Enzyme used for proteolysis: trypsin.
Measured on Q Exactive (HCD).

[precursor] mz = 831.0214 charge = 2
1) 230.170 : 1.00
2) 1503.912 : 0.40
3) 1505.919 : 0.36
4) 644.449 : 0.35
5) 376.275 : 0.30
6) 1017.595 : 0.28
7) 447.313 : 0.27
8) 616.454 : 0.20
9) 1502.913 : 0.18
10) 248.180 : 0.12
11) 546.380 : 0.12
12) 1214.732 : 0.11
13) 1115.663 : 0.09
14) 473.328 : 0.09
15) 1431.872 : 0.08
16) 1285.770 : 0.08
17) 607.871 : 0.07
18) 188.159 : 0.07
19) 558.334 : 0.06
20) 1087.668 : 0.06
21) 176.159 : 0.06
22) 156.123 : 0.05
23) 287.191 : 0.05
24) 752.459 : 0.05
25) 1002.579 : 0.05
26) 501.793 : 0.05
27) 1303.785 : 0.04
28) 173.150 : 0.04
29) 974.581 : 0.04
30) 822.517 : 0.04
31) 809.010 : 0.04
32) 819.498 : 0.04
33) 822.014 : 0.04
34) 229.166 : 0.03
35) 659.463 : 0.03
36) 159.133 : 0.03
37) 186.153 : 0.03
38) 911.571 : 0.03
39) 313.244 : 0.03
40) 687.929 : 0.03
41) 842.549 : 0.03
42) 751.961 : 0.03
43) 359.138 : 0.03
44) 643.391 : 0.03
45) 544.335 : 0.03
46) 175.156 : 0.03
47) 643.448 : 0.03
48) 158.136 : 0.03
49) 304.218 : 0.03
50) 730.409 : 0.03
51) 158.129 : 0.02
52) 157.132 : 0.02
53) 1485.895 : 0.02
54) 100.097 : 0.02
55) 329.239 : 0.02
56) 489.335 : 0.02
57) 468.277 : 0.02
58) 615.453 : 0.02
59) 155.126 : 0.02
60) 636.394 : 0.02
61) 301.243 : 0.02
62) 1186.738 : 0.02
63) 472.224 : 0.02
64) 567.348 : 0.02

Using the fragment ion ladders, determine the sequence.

The 2+ precursor ion, m/z 831.0214, has neutral mass 1660.028 Da.

Take water plus a proton (19.018) as the start and read the y series from the C-terminus:
y1 376.275: +357.257 = K(+229.16)
y2 447.313: +71.038 = A
y3 546.380: +99.067 = V
y4 659.463: +113.083 = L/I
y5 819.498: +160.035 = C(+57.02)
y7 1017.595: +198.097 = perhaps P + T (order unknown)
From the final y ion to the full peptide (MH+): 643.44 = perhaps G + K(+229.16), after taking off the terminal +229.16 (order unknown)

b series | from N-terminus | start H+ (1.007):
b1 287.191: +286.184 = G with the terminal +229.16
b2 644.449: +357.258 = K(+229.16)
b4 842.549: +198.100 = perhaps P + T (order unknown)
b5 1002.579: +160.030 = C(+57.02)
b6 1115.663: +113.084 = L/I
b7 1214.732: +99.069 = V
b8 1285.770: +71.038 = A
Gap from the last b ion to MH+ - H2O: 357.25 = K(+229.16)

Sequence with mass gaps: [TMT6plex]-GK[TMT6plex][198.100 Da]C[Carbamidomethyl]LVAK[TMT6plex]. L stands for leucine or isoleucine, which have the same mass.

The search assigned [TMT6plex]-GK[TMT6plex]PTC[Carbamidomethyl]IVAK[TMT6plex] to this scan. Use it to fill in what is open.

- PT: calculated 198.100, observed 198.100
The peptide's calculated mass is 1660.031 Da.

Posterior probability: 0.99
Peak labels: cleaved tag = 230.170; b(1)+ = 287.191; internal PTC[Carbamidomethyl] = 359.138; y(1)+ = 376.275; y(2)+ = 447.313; internal PTC[Carbamidomethyl]I = 472.224; b(5)++ = 501.793; y(3)+ = 546.380; b(6)++ = 558.334; b(7)++ = 607.871; a(2)+ = 616.454; b(8)++ = 643.391; b(2)+ = 644.449; y(4)+ = 659.463; y(8)++ = 687.929; y(5)+ = 819.498; parent-H2O++ = 822.014; parent-H2O++ 13C = 822.517; b(4)+ = 842.549; a(5)+ = 974.581; b(5)+ = 1002.579; y(7)+ = 1017.595; a(6)+ = 1087.668; b(6)+ = 1115.663; a(7)+ = 1186.738; b(7)+ = 1214.732; b(8)+ = 1285.770